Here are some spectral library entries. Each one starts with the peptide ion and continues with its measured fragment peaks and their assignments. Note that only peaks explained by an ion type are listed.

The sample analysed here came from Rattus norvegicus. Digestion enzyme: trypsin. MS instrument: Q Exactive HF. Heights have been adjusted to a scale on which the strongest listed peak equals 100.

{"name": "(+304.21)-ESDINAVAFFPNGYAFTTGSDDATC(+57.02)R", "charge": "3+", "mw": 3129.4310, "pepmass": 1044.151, "moz": [120.081,136.076,175.119,212.103,228.134,269.125,432.189,434.257,503.226,507.235,622.262,636.317,650.294,737.289,749.401,824.320,863.443,881.341,906.483,917.452,934.480,982.390,1005.557,1033.550,1083.438,1087.563,1104.587,1223.660,1230.506,1251.656,1283.533,1301.542,1370.732,1398.724,1464.606,1521.628,1635.669,1714.714,1715.704,1732.724,1879.791], "intensity": [19,5,5,5,2,7,2,3,2,13,10,25,2,2,29,4,44,12,3,2,100,12,3,41,19,2,39,3,18,16,2,19,2,8,4,8,4,2,5,42,6], "annotation": ["immonium F","immonium Y","y1","int(PN)","int(IN)","int(PNG)","int(PNGY)","b1","int(PNGYA)","y4","y5","b3","int(PNGYAF)","y6","b4","y7","b5","y8","a6","b6-NH3","b6","y9","a7","b7","y10","b8-NH3","b8","a9","y11","b9","y12-H2O","y12","a10","b10","y13","y14","y15","y16-H2O","y16-NH3","y16","y17"]}
Estimated confidence: 99%